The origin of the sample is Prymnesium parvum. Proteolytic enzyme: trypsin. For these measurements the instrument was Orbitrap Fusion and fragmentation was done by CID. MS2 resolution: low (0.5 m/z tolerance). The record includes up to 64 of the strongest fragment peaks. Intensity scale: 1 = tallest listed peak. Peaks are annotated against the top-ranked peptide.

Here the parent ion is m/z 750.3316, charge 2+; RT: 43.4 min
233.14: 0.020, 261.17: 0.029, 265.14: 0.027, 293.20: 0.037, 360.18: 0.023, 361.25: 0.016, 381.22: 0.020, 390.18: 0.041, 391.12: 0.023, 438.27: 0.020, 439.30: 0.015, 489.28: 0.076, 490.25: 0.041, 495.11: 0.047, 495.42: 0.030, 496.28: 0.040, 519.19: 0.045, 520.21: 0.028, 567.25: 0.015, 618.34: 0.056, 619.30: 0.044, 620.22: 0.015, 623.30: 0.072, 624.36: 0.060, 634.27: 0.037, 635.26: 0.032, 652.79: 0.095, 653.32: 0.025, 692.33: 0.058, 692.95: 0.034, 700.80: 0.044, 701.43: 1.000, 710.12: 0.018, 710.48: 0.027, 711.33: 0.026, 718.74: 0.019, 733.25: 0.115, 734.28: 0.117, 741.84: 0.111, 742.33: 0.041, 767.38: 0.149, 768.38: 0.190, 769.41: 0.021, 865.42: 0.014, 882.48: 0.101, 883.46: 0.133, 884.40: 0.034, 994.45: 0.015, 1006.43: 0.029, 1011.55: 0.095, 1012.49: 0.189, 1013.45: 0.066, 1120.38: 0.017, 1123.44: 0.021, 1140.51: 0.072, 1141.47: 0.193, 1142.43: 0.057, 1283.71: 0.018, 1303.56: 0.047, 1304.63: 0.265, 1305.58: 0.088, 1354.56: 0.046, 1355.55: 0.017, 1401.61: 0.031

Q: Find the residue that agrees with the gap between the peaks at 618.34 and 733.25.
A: Peak-to-peak difference 114.91; matches aspartate (D), residue mass 115.03.

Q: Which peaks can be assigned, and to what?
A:
ion	m/z
y9	767.38
b6	733.25
y10	882.48
y11	1011.55
b4	489.28
y7	623.30
y12	1140.51
y8-H2O	692.33
b5	618.34
y13	1303.56
y14++	700.80
y5	495.42
y8	710.48
b3	360.18
y12-NH3	1123.44
y3	381.22
y4	438.27
y11-NH3	994.45
y10-NH3	865.42

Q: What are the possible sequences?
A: VPYEEDGSGAGGYAK 99%

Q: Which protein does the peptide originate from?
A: NAD(P) transhydrogenase, mitochondrial (AB1Y20_001722, A0AB34K939), residues 292 to 306.

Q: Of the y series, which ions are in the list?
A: y3, y4, y5, y7, y8, y9, y10, y11, y12, y13 and y14.

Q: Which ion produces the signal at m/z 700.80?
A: The peak at m/z 700.80 comes from y14++, that is, the last 14 residues (PYEEDGSGAGGYAK), charge 2+.

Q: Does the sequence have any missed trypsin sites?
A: No missed sites.